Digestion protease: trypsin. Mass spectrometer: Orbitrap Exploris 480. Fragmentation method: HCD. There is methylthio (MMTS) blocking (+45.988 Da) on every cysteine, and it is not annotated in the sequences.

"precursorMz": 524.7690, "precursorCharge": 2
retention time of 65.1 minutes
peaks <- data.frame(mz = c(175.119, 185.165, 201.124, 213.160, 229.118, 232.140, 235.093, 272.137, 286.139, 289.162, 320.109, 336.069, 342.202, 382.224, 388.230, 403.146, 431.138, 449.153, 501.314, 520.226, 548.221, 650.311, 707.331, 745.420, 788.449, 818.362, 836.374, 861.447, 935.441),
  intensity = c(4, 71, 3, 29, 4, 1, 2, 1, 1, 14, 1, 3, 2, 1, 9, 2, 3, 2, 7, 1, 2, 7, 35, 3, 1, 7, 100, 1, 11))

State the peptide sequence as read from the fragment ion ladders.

Taking the precursor at m/z 524.7690 with its charge of 2+, we get a neutral mass of 1047.523 Da.

y series read C-terminus first; origin at water plus a proton (19.018):
y1 175.119: +156.101 = R
y2 232.140: +57.021 = G
y3 289.162: +57.022 = G
y4 388.230: +99.068 = V
y5 501.314: +113.084 = L/I
y6 650.311: +148.997 = C(+45.99)
y7 707.331: +57.020 = G
y8 836.374: +129.043 = E
y9 935.441: +99.067 = V
From the last y ion up to MH+: 113.09 = L/I

b ladder, read from the N-terminal end, beginning with a proton (1.007):
b2 213.160: +212.153 = maybe L/I + V; order not shown
b3 342.202: +129.042 = E
b5 548.221: +206.019 = maybe C(+45.99) + G; order not shown

Peptide match LVEGCLVGGR; calc. mass 1047.521 Da. Note that the steps do not separate L from I.

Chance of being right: 99%
Explained peaks:
mz,ion
175.119,y1
185.165,a2
201.124,internal VE-CO
213.160,b2
229.118,internal VE
232.140,y2
272.137,y3-NH3
286.139,internal VEG
289.162,y3
320.109,internal GCL
336.069,internal EGC
342.202,b3
388.230,y4
449.153,internal EGCL
501.314,y5
520.226,a5
548.221,b5
650.311,y6
707.331,y7
818.362,y8-H2O
836.374,y8
935.441,y9